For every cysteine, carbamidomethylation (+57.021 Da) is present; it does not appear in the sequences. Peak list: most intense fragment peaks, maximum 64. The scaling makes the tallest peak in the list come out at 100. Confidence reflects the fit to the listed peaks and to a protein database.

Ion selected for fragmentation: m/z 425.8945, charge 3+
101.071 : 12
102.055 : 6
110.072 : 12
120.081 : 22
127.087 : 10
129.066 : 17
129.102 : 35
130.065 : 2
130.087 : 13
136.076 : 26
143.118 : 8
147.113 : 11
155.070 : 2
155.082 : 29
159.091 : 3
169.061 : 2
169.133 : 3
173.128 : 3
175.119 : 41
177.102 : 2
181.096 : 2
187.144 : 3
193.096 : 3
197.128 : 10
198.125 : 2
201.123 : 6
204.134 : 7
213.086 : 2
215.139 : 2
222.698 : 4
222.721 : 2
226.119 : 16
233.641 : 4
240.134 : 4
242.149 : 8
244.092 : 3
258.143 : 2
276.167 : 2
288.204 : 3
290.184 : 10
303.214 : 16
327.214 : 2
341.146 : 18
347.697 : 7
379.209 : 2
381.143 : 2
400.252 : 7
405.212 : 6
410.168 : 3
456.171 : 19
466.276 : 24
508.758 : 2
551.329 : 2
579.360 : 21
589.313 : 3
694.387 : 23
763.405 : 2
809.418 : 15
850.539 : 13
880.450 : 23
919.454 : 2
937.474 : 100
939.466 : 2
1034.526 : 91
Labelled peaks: 175.119 -> y1, 303.214 -> y2, 466.276 -> y3, 233.641 -> y3++, 579.360 -> y4, 290.184 -> y4++, 694.387 -> y5, 347.697 -> y5++, 809.418 -> y6, 405.212 -> y6++, 880.450 -> y7, 937.474 -> y8, 1034.526 -> y9, 129.066 -> b2, 242.149 -> b3, 919.454 -> y8-H2O, 508.758 -> y9-H2O++, 101.071 -> a2, 127.087 -> int. PG-CO, 155.082 -> int. PG, 226.119 -> int. PGA, 244.092 -> int. GAD, 341.146 -> int. PGAD, 456.171 -> int. PGADD, 136.076 -> imm(Y)
Peptide call: AGLPGADDLYKR
Est. probability: 0.99
Also possible: none
Modifications: none
Theoretical neutral mass: 1274.6619 Da
Error: -0.2 ppm
Intensity explained: 72%
Bond coverage: 10 of 11
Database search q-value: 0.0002

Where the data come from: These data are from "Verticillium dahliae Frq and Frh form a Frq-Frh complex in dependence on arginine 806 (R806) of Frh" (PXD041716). Derived from Verticillium dahliae JR2. The sample: strain: JR2; material: mycelium; medium: simulated xylem medium; time: 2 days; extract: GFP pull-down eluate. The enzyme used for digestion was trypsin. Mass spectrometer: Q Exactive HF. Fragment peaks have been charge-reduced to 1+ wherever their charge could be determined.